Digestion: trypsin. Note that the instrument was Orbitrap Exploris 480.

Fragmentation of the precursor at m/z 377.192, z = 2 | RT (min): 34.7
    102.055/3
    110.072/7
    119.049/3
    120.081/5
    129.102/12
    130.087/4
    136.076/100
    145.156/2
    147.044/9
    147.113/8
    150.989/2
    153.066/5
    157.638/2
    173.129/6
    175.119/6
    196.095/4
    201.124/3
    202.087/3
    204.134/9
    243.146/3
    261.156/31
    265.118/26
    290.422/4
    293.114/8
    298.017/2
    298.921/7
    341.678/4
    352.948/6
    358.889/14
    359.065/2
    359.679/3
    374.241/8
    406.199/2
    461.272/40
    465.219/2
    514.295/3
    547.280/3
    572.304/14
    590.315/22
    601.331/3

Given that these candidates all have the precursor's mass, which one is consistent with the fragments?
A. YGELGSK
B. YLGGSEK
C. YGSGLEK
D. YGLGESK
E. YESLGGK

Answer: E

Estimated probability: 0.99
Peaks accounted for: 147.11 [y1]; 204.13 [y2]; 261.16 [y3]; 374.24 [y4]; 461.27 [y5]; 590.32 [y6]; 293.11 [b2]; 129.10 [y1-18]; 130.09 [y1-17]; 243.15 [y3-18]; 572.30 [y6-18]; 265.12 [a2]; 173.13 [internal SL-28]; 201.12 [internal SL]; 102.06 [imm E]; 136.08 [imm Y]